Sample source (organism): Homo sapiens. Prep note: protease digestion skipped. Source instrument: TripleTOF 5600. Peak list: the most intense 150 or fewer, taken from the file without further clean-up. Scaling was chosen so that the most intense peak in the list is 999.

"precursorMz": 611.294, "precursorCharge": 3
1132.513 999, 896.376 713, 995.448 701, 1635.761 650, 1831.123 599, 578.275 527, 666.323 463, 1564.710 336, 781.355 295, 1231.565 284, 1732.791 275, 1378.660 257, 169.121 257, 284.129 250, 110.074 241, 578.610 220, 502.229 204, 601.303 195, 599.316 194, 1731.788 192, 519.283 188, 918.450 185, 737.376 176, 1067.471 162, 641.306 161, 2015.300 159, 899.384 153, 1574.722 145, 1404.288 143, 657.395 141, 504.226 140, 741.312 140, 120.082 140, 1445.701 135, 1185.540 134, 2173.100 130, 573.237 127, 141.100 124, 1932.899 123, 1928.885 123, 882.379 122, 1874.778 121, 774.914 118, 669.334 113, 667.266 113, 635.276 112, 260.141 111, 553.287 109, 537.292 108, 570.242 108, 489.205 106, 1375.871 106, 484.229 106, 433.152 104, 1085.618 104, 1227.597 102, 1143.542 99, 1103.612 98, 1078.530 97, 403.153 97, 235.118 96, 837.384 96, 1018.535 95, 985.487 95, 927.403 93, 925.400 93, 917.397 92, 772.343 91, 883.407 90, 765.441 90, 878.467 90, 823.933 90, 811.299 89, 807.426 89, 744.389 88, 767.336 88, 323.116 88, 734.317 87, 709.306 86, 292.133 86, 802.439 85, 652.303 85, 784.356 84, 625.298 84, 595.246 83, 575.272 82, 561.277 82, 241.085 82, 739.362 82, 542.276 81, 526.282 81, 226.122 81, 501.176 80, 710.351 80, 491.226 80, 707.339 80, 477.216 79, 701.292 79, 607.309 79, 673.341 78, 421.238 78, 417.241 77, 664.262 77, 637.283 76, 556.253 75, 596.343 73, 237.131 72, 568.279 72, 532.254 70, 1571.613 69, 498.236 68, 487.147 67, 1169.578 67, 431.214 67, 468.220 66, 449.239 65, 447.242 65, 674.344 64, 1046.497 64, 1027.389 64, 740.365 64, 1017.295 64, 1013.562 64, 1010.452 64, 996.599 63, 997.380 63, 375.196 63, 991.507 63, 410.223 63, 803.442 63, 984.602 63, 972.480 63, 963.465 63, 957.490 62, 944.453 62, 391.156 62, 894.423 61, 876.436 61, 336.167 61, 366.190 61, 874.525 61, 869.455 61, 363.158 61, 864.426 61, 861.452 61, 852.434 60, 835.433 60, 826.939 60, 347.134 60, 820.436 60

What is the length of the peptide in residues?
Number of residues: 17.

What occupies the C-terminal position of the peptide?
E = glutamate.

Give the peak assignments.
y3+ +ARE at 375.196; y6+ +FGS at 666.323; y7+ +D at 781.355; y8+ +D at 896.376; y9+ +V at 995.448; y9++ at 498.236; y10+ +H at 1132.513; y11+ +V at 1231.565; y12+ +F at 1378.660; y14+ +DA at 1564.710; y15+ +A at 1635.761; y16+ +P at 1732.791; y16+++ at 578.275; b6+ at 601.303; y5-NH3+ at 502.229; b8-H2O++ at 410.223; internal-PAD at 284.129; internal-FGS at 292.133; imm(H) at 110.074; imm(F) at 120.082; y16+++ isotope at 578.610

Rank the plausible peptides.
VPADAFVHVDDFGSARE [99%]